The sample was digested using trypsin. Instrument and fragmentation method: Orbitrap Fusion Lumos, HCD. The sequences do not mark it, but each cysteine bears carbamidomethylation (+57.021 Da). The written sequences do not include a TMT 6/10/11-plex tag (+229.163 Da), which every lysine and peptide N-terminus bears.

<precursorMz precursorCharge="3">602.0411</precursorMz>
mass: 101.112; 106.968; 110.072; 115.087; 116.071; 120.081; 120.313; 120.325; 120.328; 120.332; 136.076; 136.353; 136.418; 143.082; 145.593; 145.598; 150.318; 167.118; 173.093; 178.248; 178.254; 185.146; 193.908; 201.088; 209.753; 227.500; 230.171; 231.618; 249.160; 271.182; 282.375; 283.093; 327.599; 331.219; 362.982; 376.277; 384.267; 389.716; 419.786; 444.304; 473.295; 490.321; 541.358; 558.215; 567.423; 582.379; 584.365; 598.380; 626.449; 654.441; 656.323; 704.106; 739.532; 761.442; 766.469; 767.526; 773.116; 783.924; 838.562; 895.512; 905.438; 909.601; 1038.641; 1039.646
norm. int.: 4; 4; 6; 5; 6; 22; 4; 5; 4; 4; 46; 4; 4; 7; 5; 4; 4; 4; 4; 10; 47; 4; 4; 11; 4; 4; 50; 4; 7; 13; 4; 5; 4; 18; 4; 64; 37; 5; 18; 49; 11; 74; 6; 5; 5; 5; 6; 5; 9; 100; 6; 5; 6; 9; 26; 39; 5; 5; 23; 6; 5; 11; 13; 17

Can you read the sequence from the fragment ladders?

Precursor m/z 602.0411 at 3+ works out to 1803.101 Da neutral mass.

y ladder, read from the C-terminal end, beginning with water plus a proton (19.018):
y1 376.277: +357.259 = K(+229.16)
y2 490.321: +114.044 = N
y4 766.469: +276.148 = maybe L/I + Y; order not shown
y5 895.512: +129.043 = E
MH+ minus the last y ion: 908.60 = an unresolved gap

Start at 1.007 (a proton) and follow the b series from the N-terminus:
b1 331.219: +330.212 = T with the terminal +229.16
b2 444.304: +113.085 = L/I
b3 541.358: +97.054 = P
b4 654.441: +113.083 = L/I
b5 767.526: +113.085 = L/I
b6 838.562: +71.036 = A
b7 909.601: +71.039 = A
b8 1038.641: +129.040 = E

That gives TLPLLAAE<276.148>NK; these steps do not settle the rest. L is written for L/I.

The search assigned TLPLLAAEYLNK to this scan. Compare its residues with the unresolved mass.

276.148: YL, 276.147 by calculation
Its calculated mass is 1803.091 Da, and the precursor gives 1803.101.

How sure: 99%
Peak labels: b4+ = 654.441, y2+ = 490.321, y1+ = 376.277, whole tag = 230.171, b2+ = 444.304, immonium Y = 136.076, b5+ = 767.526, y4+ = 766.469, b6+ = 838.562, b1+ = 331.219, b8+ = 1038.641, int(AE) = 201.088, y2-NH3+ = 473.295, b7+ = 909.601, a4+ = 626.449, int(AA) = 143.082, y5+ = 895.512, b3+ = 541.358, a5+ = 739.532, int(AA-CO) = 115.087, int(AE-CO) = 173.093